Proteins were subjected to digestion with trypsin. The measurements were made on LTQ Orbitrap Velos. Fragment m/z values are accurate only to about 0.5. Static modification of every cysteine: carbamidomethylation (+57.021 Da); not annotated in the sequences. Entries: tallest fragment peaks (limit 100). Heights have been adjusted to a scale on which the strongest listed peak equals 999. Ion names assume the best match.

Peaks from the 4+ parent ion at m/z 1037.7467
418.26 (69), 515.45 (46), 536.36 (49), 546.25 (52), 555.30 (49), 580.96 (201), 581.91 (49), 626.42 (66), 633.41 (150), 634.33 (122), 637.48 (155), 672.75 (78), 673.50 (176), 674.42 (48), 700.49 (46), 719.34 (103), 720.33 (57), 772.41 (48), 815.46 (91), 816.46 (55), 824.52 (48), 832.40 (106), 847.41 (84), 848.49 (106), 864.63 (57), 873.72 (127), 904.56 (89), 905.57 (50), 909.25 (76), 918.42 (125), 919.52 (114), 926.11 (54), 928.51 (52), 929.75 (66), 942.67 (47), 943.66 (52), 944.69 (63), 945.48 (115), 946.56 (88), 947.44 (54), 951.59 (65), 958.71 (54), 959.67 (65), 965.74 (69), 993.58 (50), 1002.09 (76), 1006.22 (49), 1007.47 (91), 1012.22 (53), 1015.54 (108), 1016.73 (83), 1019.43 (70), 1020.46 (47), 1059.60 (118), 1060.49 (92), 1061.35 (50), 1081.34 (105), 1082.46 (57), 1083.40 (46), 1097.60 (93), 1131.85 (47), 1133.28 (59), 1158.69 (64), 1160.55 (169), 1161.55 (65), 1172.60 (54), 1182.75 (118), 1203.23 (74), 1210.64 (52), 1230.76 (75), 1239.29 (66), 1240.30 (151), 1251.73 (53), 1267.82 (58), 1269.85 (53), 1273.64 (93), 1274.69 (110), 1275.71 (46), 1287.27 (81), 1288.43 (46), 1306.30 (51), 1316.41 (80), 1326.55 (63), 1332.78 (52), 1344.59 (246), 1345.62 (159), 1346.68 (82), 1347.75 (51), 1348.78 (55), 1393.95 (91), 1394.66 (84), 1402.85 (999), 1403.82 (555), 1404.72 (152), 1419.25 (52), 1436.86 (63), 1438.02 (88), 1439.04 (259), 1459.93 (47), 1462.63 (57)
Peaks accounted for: y4 515.45; b11 2+ 580.96; y5-NH3 626.42; b12 2+ 637.48; y6 700.49; b6 719.34; b6 13C 720.33; y7 815.46; y7 13C 816.46; b7 832.40; y15 2+ 873.72; b8 945.48; b8 13C 946.56; b9-NH3 1015.54; b9-NH3 13C 1016.73; y9 1059.60; y9 13C 1060.49; b11 1160.55; b11 13C 1161.55; y10 1172.60; y21 2+ 1182.75; y22 2+ 1239.29; b24 2+ 1251.73; b12 1273.64; b13 1344.59; b13 13C 1345.62; y25 2+ 1402.85
Assignment: NEQM[+15.9949]AELLSGALAPETLAESFIAVCGEQLDEN[+0.9840]GQNLIR
Probability: 85%
PTMs: oxidation on M4 and deamidation on N32
Molecular formula: C175H283N47O65S2
Calculated monoisotopic mass: 4146.9726 Da
Precursor error: -3.6 ppm
Explained intensity: 39%
Backbone bonds with an ion: 15 of 37
Order taken from the database: N1-E6, S9-A11, P14-T16, A18-A23, C25-Q28, D30-E31, G33-Q34, N35-R38